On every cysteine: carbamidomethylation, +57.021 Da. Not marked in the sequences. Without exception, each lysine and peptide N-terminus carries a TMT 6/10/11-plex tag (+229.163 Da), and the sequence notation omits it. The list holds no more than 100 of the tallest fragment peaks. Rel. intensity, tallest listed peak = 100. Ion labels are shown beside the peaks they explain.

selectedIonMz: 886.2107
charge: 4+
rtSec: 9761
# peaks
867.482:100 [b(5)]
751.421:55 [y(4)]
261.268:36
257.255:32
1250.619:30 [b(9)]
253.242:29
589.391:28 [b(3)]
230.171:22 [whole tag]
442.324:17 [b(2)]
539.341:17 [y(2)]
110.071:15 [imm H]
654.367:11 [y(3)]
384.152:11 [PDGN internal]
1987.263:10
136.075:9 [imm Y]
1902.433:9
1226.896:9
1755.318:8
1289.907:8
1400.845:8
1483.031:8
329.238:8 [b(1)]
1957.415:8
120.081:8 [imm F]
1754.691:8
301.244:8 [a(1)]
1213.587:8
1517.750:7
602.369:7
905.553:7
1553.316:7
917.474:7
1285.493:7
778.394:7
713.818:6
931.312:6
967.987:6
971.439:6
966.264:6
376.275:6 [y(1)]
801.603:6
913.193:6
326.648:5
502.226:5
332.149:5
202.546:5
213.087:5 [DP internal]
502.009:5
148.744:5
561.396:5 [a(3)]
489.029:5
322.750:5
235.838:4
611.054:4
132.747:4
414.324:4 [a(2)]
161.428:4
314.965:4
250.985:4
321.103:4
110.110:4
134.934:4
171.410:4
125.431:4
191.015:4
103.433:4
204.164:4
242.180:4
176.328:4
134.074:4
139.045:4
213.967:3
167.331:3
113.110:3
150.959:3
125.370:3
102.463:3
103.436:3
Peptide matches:
1. VLFYDPDGNILDQYKNENGHPDYK (high)
Mods: only the fixed ones | Theoretical neutral mass: 3540.8134 Da | Mass error: +0.1 ppm | Bond coverage: 9 of 23 | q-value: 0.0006 | Order not shown by the fragments: Y4-D5, P6-N9, I10-H20

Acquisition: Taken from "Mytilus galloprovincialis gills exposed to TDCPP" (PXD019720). The sample is from Mytilus galloprovincialis. Digestion protease: trypsin. The mass spectrometer used for acquisition was LTQ Orbitrap Elite.